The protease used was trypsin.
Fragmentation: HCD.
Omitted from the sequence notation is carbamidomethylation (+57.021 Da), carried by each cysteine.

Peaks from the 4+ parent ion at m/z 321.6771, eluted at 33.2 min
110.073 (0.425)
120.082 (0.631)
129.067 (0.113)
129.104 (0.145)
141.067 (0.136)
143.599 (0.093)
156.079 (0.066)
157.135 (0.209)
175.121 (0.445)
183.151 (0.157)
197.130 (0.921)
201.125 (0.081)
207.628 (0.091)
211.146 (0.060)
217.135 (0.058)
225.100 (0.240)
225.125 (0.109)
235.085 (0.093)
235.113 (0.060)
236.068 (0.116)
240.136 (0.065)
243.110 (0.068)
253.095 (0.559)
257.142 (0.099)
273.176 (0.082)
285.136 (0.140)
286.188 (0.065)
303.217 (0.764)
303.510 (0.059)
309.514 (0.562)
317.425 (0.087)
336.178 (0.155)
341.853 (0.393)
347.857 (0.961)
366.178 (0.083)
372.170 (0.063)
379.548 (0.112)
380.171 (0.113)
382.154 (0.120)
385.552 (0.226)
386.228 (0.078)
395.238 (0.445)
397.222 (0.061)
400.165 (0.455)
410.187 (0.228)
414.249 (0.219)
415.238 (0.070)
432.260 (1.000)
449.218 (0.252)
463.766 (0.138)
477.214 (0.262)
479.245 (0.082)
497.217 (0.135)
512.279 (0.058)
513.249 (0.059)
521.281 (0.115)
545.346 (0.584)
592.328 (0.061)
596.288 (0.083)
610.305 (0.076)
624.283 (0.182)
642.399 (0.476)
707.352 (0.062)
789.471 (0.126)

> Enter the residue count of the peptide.
Number of residues: 10.

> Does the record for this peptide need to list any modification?
No, none to report.

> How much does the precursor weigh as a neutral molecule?
A neutral mass of 1282.679 Da follows from (m/z − 1.00728) × 4.

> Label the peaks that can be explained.
| m/z | ion |
|---|---|
| 175.121 | y1 |
| 303.217 | y2 |
| 432.260 | y3 |
| 545.346 | y4 |
| 273.176 | y4²⁺ |
| 642.399 | y5 |
| 789.471 | y6 |
| 395.238 | y6²⁺ |
| 463.766 | y7²⁺ |
| 309.514 | y7³⁺ |
| 521.281 | y8²⁺ |
| 347.857 | y8³⁺ |
| 385.552 | y9³⁺ |
| 286.188 | y2-NH3 |
| 143.599 | y2-NH3²⁺ |
| 414.249 | y3-H2O |
| 415.238 | y3-NH3 |
| 207.628 | y3-H2O²⁺ |
| 512.279 | y8-H2O²⁺ |
| 225.125 | b2-H2O |
| 477.214 | b4-H2O |
| 624.283 | b5-H2O |
| 183.151 | int PL-CO |
| 211.146 | int PL |
| 225.100 | int DH-CO |
| 253.095 | int DH |
| 257.142 | int HF-CO |
| 285.136 | int HF |
| 366.178 | int LDH |
| 400.165 | int DHF |
| 497.217 | int DHFP |
| 513.249 | int LDHF |
| 110.073 | imm(H) |
| 120.082 | imm(F) |

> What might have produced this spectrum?
* ELDHFPLEKR (99%)